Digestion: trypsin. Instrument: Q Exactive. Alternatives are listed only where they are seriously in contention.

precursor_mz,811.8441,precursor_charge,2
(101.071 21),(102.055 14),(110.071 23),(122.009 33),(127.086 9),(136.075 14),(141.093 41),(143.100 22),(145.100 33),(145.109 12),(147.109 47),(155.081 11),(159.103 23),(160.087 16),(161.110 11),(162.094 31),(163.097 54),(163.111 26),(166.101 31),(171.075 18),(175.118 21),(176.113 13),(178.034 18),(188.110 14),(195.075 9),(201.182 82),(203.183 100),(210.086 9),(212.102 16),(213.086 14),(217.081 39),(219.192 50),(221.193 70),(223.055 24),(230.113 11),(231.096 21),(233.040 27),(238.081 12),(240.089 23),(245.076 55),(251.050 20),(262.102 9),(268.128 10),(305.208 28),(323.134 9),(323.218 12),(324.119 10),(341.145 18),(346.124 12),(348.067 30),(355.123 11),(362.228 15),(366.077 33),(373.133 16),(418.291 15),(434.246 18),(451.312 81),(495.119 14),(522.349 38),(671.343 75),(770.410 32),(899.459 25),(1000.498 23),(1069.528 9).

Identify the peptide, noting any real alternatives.
* C[Methylthio]TDEQTEVC[Methylthio]AK[iTRAQ8plex] (99%)

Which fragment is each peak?
101.071	immonium Q
102.055	immonium E
122.009	a1
223.055	a2
233.040	b2-H2O
251.050	b2
305.208	intact tag
348.067	b3-H2O
355.123	int DEQ-H2O
366.077	b3
373.133	int DEQ
451.312	y1
495.119	b4
522.349	y2
671.343	y3
770.410	y4
899.459	y5
1000.498	y6